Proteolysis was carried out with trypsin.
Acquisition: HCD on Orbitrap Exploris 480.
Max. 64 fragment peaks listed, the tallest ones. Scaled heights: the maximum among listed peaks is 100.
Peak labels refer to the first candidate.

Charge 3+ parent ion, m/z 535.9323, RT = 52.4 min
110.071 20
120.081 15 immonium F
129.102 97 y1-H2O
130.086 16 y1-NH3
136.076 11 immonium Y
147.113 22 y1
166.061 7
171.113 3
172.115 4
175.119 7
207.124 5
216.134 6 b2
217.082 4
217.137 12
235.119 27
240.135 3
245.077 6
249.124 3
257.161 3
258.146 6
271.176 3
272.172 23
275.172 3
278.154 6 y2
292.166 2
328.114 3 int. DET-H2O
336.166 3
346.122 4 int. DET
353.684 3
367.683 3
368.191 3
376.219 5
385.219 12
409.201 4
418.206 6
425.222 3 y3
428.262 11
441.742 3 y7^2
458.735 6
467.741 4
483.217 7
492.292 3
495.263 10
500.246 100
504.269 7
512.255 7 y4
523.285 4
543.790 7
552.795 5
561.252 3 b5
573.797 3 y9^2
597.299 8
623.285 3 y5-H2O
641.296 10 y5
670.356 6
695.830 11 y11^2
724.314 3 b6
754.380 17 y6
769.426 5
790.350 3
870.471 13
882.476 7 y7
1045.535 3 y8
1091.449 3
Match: SKDETYKLESFMK (confident, 99%)
Modified residues: none
Elemental formula: C71H112N16O24S
Monoisotopic mass: 1604.7756 Da
Error: -0.3 ppm
Share of listed intensity explained: 40%
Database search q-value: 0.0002
Residues the ladder does not order: S1-K2, D3-E4
Another precursor seems to contribute: RLDDPHTVFFTQK/3 at m/z 535.28, with 275.172 = y2, 376.219 = y3, 385.219 = b3, 500.246 = b4, 523.285 = y4, 597.299 = b5, 670.356 = y5, 769.426 = y6, 870.471 = y7